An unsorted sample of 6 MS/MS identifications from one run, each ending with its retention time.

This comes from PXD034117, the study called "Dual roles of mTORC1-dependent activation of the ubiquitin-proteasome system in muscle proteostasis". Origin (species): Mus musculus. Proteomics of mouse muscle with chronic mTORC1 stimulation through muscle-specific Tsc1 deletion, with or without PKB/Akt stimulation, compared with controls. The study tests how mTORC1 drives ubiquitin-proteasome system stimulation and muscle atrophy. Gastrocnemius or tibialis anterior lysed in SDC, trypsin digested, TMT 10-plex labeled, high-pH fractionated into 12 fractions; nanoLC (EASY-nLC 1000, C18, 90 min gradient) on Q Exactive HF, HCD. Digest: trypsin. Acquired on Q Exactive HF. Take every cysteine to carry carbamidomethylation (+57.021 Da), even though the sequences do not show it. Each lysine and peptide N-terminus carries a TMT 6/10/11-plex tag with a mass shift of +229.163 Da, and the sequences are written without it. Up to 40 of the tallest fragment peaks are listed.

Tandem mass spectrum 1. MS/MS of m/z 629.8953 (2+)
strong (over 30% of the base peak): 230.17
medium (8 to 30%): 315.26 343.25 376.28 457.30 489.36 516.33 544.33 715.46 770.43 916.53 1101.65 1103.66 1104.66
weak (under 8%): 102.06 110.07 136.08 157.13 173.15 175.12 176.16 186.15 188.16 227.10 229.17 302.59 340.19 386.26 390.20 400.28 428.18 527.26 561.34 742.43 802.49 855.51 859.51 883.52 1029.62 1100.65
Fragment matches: {"230.17": "tag ion", "376.28": "y1", "715.46": "y4", "315.26": "a1", "770.43": "b6", "489.36": "y2", "544.33": "b4", "343.25": "b1", "916.53": "y7", "516.33": "a4", "457.30": "b3", "742.43": "a6", "227.10": "internal PE", "400.28": "b2", "883.52": "b7", "802.49": "y5", "855.51": "a7", "859.51": "y6", "102.06": "imm E", "340.19": "internal PEI"}
Potential peptides:
1) IGGSPEIK | firm, 99%
Elution time: 40.8 minutes

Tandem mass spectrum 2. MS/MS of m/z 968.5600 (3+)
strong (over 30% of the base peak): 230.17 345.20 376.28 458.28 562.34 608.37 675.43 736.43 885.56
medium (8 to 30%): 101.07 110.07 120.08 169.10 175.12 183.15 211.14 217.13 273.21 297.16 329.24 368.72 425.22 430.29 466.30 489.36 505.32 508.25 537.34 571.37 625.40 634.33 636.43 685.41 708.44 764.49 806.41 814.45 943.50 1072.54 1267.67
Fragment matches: {"230.17": "tag ion", "736.43": "b5", "376.28": "y1", "885.56": "y6", "562.34": "y3", "675.43": "y4", "608.37": "b4", "297.16": "internal AQP", "368.72": "b5^2", "537.34": "b3", "466.30": "b2", "183.15": "internal LP-CO", "1267.67": "b10", "101.07": "imm Q", "120.08": "imm F", "211.14": "internal LP", "329.24": "b1", "634.33": "b10^2", "169.10": "internal PA", "708.44": "a5", "425.22": "internal PAQQ", "110.07": "imm H", "505.32": "y2"}
Potential peptides:
1) VHAAQPFTGELPAQQTLPILGEK | firm, 99%
Elution time: 72.6 minutes

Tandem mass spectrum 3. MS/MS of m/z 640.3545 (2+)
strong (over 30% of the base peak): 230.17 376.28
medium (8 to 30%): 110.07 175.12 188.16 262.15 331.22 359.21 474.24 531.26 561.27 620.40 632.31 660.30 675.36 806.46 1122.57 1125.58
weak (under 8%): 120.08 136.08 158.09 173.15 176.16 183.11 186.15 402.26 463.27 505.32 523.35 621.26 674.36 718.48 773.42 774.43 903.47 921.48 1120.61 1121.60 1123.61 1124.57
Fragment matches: {"230.17": "tag ion", "376.28": "y1", "620.40": "y3", "474.24": "b2", "660.30": "b4", "632.31": "a4", "331.22": "a1", "359.21": "b1", "806.46": "y5", "531.26": "b3", "120.08": "imm F", "921.48": "y6", "523.35": "y2", "903.47": "y6-H2O"}
Potential peptides:
1) EDGEPFK | firm, 99%
Elution time: 34.5 minutes

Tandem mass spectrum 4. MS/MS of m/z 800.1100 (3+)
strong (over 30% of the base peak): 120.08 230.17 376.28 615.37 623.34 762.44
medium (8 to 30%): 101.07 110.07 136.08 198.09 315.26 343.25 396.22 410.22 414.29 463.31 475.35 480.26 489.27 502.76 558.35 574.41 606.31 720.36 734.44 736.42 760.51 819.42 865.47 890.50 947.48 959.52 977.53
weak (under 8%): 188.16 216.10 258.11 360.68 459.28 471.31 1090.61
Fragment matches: {"230.17": "tag ion", "376.28": "y1", "475.35": "y2", "574.41": "y3", "819.42": "b6", "136.08": "imm Y", "720.36": "b5", "101.07": "imm Q", "606.31": "b4", "760.51": "y5", "947.48": "b7", "459.28": "b3"}
Potential peptides:
1) ASAM[Oxidation]NVQGELSAYASVVVK | firm, 99%
Elution time: 72.5 minutes

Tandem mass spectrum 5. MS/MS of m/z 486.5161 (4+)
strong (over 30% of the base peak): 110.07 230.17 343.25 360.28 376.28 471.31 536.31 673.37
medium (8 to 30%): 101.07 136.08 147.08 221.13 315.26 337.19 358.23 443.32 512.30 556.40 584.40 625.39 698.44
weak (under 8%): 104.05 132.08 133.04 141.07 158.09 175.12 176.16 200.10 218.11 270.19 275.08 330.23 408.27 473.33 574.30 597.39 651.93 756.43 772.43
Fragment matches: {"471.31": "b2", "230.17": "tag ion", "536.31": "y2", "343.25": "b1", "110.07": "imm H", "376.28": "y1", "673.37": "y3", "315.26": "a1", "337.19": "y3^2", "443.32": "a2", "584.40": "b3", "101.07": "imm Q", "556.40": "a3", "698.44": "b4", "275.08": "internal NC", "133.04": "imm C(cam)", "772.43": "y4", "200.10": "internal AQ"}
Potential peptides:
1) LQINAQNCVHCK | firm, 99%
Elution time: 34.9 minutes

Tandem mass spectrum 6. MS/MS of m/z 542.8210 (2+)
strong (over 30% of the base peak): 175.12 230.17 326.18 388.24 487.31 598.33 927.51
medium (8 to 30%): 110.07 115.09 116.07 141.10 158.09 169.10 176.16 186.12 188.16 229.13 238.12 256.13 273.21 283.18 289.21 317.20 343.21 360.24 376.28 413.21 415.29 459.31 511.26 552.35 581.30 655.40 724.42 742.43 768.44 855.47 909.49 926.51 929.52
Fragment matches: {"487.31": "b3", "230.17": "tag ion", "388.24": "b2", "175.12": "y1", "326.18": "y3-NH3", "598.33": "y6", "459.31": "a3", "317.20": "b1", "169.10": "internal PA", "256.13": "internal PAS", "655.40": "b5", "742.43": "b6", "581.30": "y6-NH3", "360.24": "a2", "158.09": "y1-NH3", "343.21": "y3", "238.12": "internal PAS-H2O", "289.21": "a1", "413.21": "y4-NH3", "768.44": "y8", "141.10": "internal PA-CO", "229.13": "y2-NH3", "724.42": "b6-H2O"}
Potential peptides:
1) SAVPASPAR | firm, 99%
Elution time: 21.6 minutes